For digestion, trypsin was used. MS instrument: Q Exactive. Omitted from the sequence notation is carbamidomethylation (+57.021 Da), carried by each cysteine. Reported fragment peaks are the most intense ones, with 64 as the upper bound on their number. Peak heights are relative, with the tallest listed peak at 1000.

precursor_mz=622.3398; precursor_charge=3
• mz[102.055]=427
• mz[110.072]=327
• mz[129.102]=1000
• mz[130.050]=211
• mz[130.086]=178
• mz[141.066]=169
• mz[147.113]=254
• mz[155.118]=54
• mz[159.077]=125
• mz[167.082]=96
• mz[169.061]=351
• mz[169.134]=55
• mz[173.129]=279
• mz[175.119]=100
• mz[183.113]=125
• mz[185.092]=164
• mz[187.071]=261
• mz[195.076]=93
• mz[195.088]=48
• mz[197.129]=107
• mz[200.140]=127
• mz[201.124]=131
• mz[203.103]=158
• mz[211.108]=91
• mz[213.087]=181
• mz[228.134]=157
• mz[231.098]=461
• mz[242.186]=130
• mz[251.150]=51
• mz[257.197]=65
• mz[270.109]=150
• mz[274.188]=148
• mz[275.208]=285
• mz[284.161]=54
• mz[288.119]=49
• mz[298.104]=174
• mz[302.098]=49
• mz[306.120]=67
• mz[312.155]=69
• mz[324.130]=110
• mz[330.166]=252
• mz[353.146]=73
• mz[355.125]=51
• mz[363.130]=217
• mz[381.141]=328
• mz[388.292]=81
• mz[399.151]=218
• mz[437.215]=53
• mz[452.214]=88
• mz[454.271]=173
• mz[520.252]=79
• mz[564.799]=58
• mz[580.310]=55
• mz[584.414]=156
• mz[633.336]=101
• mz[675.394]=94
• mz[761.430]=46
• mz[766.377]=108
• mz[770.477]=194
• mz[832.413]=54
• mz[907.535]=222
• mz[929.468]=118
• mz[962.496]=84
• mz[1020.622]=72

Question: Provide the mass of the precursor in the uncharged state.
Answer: 1863.998 Da, the result of (m/z minus 1.00728) times 3.

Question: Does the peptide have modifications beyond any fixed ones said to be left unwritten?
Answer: No modification to report.

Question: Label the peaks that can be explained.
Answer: 147.11 (y1 +K), 275.21 (y2 +K), 388.29 (y3 +I), 584.41 (y5 +PV), 770.48 (y7 +GE), 907.54 (y8 +H), 454.27 (y8^2), 1020.62 (y9 +I), 675.39 (y12^2 +TEV), 187.07 (b2 +EG), 129.10 (y1-H2O), 130.09 (y1-NH3), 257.20 (y2-H2O), 169.06 (b2-H2O), 298.10 (b3-H2O), 399.15 (b4-H2O), 102.06 (a1), 159.08 (a2), 288.12 (a3), 306.12 (int. HGE-H2O), 312.16 (int. ETV-H2O), 324.13 (int. HGE), 330.17 (int. ETV), 437.22 (int. IHGE), 110.07 (immonium H)

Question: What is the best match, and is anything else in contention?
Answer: EGETVTEVIHGEPVIKK (0.99)

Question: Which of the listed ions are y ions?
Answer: y1, y2, y3, y5, y7, y8, y9 and y12.